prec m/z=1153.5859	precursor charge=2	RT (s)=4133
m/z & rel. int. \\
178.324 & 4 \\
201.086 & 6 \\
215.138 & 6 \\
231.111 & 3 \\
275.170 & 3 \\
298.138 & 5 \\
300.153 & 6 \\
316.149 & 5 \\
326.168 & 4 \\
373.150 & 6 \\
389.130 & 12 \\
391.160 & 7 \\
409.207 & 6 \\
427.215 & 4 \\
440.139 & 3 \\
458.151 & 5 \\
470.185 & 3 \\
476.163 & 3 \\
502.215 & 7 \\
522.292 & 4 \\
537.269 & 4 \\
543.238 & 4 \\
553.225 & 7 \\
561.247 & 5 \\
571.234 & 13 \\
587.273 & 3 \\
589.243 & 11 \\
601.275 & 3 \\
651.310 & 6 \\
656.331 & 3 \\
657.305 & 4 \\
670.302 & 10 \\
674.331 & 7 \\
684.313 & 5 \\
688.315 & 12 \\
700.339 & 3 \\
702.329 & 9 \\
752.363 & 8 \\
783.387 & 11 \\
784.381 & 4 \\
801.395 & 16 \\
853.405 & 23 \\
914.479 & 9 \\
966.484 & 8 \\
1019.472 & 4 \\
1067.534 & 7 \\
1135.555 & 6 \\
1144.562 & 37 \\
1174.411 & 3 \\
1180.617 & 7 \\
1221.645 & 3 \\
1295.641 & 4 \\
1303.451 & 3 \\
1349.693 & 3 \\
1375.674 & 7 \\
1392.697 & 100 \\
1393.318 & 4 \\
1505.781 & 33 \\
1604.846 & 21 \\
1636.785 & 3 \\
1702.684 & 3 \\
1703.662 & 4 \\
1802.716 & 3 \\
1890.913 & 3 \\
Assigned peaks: b2 215.138, y2 275.170, internal-DSI-H2O 298.138, internal-DSI 316.149, internal-LPD 326.168, internal-TGDD 389.130, internal-M(diox)VQ 391.160, internal-PDLT 427.215, b5 502.215, y4 537.269, a6 561.247, b6-H2O 571.234, b6 589.243, y5 651.310, a7 674.331, b7-H2O 684.313, b7 702.329, y6 752.363, b8-H2O 783.387, b8 801.395, y7 853.405, b9 914.479, y8 966.484, y9 1067.534, y10 1180.617, y11 1295.641, y12-NH3 1375.674, y12 1392.697, y13 1505.781, y14 1604.846
Plausible peptides:
1. ITGDDSIVLPDLTITTNM(diox)VQK (probable)
Modifications: dioxidation on M18; Calculated mass: 2305.1723 Da; Precursor error: -6.5 ppm; Share of listed intensity explained: 67%; Taxon: Methanococcus maripaludis; Observed mass: 2305.157 Da

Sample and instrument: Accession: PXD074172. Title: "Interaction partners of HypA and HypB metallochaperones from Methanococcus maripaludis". Taxonomy: Methanococcus maripaludis. Recorded for this sample: material: Strep-Tactin affinity-purified protein complexes. The digesting enzyme was trypsin. MS/MS acquired on Orbitrap Fusion Lumos.